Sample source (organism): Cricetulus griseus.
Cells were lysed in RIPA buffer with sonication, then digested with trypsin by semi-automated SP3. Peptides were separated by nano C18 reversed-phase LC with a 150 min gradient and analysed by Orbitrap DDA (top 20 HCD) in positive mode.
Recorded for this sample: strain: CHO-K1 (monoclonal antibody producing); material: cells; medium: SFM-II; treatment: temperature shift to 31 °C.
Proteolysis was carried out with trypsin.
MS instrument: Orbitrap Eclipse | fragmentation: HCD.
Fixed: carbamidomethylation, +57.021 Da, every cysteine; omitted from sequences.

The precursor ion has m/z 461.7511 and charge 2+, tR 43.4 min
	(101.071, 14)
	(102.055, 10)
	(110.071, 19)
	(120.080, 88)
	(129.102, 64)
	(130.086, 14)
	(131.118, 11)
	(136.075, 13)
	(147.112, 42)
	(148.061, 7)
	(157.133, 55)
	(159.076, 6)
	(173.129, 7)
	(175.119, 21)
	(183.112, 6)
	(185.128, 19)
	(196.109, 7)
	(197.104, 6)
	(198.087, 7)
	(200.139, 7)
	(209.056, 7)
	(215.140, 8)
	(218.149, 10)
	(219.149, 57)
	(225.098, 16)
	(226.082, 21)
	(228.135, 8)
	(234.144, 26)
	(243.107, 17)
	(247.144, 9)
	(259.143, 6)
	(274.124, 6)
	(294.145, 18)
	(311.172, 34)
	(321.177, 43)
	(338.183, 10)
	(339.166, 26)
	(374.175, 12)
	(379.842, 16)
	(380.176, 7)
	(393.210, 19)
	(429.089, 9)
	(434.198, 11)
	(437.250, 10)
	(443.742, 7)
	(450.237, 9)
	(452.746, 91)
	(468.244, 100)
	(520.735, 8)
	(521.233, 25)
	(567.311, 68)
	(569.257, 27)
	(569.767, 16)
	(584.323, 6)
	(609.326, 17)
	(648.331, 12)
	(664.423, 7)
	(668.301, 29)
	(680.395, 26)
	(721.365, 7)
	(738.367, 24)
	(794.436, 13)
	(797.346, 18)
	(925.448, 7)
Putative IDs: {"QNIVFSSK": "99%"}
Mods: none
Molecular formula: C41H67N11O13
Theoretical neutral mass: 921.4920 Da
Precursor mass error: -4.7 ppm
Source protein: Leucine-rich PPR motif-containing protein, mitochondrial (Lrpprc, G3GV47)
Position in protein: 1060-1067
Organism: Cricetulus griseus
Measured neutral mass: 921.488 Da
Residues the ladder does not order: none
Peak identities:
	(101.071, 14) "a1"
	(102.055, 10) "unknown"
	(110.071, 19) "unknown"
	(120.080, 88) "Imm-F"
	(129.102, 64) "y1-H2O"
	(130.086, 14) "y1-NH3"
	(131.118, 11) "unknown"
	(136.075, 13) "unknown"
	(147.112, 42) "y1"
	(148.061, 7) "unknown"
	(157.133, 55) "unknown"
	(159.076, 6) "unknown"
	(173.129, 7) "unknown"
	(175.119, 21) "unknown"
	(183.112, 6) "unknown"
	(185.128, 19) "unknown"
	(196.109, 7) "unknown"
	(197.104, 6) "unknown"
	(198.087, 7) "unknown"
	(200.139, 7) "internal NI-CO"
	(209.056, 7) "unknown"
	(215.140, 8) "unknown"
	(218.149, 10) "unknown"
	(219.149, 57) "internal VF-CO"
	(225.098, 16) "b2-H2O"
	(226.082, 21) "b2-NH3"
	(228.135, 8) "internal NI"
	(234.144, 26) "y2"
	(243.107, 17) "b2"
	(247.144, 9) "internal VF"
	(259.143, 6) "unknown"
	(274.124, 6) "unknown"
	(294.145, 18) "unknown"
	(311.172, 34) "unknown"
	(321.177, 43) "y3"
	(338.183, 10) "b3-H2O"
	(339.166, 26) "b3-NH3"
	(374.175, 12) "unknown"
	(379.842, 16) "unknown"
	(380.176, 7) "unknown"
	(393.210, 19) "unknown"
	(429.089, 9) "unknown"
	(434.198, 11) "unknown"
	(437.250, 10) "b4-H2O"
	(443.742, 7) "unknown"
	(450.237, 9) "y4-H2O"
	(452.746, 91) "prec-H2O++"
	(468.244, 100) "y4"
	(520.735, 8) "unknown"
	(521.233, 25) "unknown"
	(567.311, 68) "y5"
	(569.257, 27) "unknown"
	(569.767, 16) "unknown"
	(584.323, 6) "b5-H2O"
	(609.326, 17) "unknown"
	(648.331, 12) "unknown"
	(664.423, 7) "unknown"
	(668.301, 29) "unknown"
	(680.395, 26) "y6"
	(721.365, 7) "unknown"
	(738.367, 24) "unknown"
	(794.436, 13) "y7"
	(797.346, 18) "unknown"
	(925.448, 7) "unknown"